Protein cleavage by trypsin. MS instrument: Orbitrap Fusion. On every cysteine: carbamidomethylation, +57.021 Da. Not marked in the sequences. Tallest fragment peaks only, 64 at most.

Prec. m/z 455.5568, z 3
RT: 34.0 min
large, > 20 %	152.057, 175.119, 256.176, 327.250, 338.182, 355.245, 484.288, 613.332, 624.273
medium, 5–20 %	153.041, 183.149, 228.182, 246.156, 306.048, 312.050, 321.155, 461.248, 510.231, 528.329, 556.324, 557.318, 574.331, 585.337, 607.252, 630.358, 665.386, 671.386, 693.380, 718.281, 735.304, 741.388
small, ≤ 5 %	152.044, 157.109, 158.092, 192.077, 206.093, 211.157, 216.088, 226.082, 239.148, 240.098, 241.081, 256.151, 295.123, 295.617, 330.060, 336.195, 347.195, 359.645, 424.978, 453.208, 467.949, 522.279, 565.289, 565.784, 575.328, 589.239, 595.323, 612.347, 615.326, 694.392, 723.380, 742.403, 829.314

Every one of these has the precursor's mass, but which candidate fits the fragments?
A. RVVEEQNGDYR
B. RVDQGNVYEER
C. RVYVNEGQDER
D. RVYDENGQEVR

The peptide is RVVEEQNGDYR (A). A count of matched b and y ions gives 10 for A, 2 for B, 2 for C and 2 for D.

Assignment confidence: 99%
Interpreted peaks:
m/z 338.182: y2
m/z 484.288: b4
m/z 355.245: b3
m/z 175.119: y1
m/z 613.332: b5
m/z 624.273: y5
m/z 256.176: b2
m/z 327.250: a3
m/z 510.231: y4
m/z 585.337: a5
m/z 607.252: y5-NH3
m/z 741.388: b6
m/z 735.304: y6-NH3
m/z 321.155: y2-NH3
m/z 228.182: a2
m/z 453.208: y3
m/z 158.092: y1-NH3
m/z 157.109: y1-H2O
m/z 595.323: b5-H2O
m/z 239.148: b2-NH3
m/z 723.380: b6-H2O
Looks chimeric with: RQGTLHPISQAR (3+, m/z 455.26): y2 246.156, y4 461.248, b5 556.324, y5 574.331, y6 671.386, b6 693.380